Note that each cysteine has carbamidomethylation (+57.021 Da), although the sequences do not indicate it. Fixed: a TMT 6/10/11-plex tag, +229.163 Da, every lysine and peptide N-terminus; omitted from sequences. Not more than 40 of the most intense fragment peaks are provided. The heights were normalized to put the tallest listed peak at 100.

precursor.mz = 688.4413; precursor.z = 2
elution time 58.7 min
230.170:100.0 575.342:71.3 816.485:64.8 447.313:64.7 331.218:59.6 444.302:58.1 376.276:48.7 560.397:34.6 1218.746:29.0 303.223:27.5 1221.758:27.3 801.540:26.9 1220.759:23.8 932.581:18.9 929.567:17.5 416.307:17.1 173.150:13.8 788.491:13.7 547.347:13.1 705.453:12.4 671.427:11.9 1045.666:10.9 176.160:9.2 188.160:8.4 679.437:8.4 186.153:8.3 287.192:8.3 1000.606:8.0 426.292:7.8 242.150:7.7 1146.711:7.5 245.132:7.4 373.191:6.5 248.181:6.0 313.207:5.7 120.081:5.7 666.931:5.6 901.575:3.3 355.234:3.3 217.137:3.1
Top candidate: TLMLQIAK
Estimated confidence: confident, 99%
Modifications: only the fixed ones
Monoisotopic mass: 1374.8674 Da
Error: +0.4 ppm
Explained intensity: 81%
Organism: Mus musculus
Order taken from the database: L4-Q5
Peak identities: {"int LM-CO": 217.137, "intact tag": 230.170, "int LQ": 242.150, "int LM": 245.132, "a1": 303.223, "b1": 331.218, "int LQI": 355.234, "int MLQ": 373.191, "y1": 376.276, "a2": 416.307, "b2-H2O": 426.292, "b2": 444.302, "y2": 447.313, "a3": 547.347, "y3": 560.397, "b3": 575.342, "y4-NH3": 671.427, "p-H2O 2+": 679.437, "a5": 788.491, "y5": 801.540, "b5": 816.485, "a6": 901.575, "b6": 929.567, "y6": 932.581, "b7": 1000.606, "y7": 1045.666}

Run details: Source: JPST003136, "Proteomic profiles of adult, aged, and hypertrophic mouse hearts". Taxon: Mus musculus. Conditions of this sample: strain: C57BL/6J; material: heart left ventricle. Proteins were subjected to digestion with trypsin. Precursors were fragmented using HCD; instrument: Q Exactive.